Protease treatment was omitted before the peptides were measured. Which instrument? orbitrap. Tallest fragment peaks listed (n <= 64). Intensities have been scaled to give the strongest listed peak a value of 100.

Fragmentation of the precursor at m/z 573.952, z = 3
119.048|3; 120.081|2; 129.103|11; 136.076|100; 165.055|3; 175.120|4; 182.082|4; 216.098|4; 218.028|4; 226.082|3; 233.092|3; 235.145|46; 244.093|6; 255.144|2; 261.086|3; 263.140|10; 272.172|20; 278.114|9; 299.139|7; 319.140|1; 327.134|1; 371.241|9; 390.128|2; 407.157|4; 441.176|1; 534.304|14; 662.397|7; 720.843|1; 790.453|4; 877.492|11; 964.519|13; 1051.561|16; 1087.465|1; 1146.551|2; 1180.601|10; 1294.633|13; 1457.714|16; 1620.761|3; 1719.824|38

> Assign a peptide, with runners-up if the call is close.
#1 VYYNESSSQKYVPR - very strong, 99%

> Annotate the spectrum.
175.12: y1, 272.17: y2, 371.24: y3, 534.30: y4, 662.40: y5, 790.45: y6, 877.49: y7, 964.52: y8, 1051.56: y9, 1180.60: y10, 1294.63: y11, 1457.71: y12, 1620.76: y13, 263.14: b2, 255.14: y2-17, 720.84: y12-17^2+, 235.15: a2, 216.10: int. SQ, 226.08: int. NE-18, 244.09: int. NE, 278.11: int. YN, 299.14: int. YY-28, 327.13: int. YY, 407.16: int. YNE, 441.18: int. YYN, 136.08: imm(Y)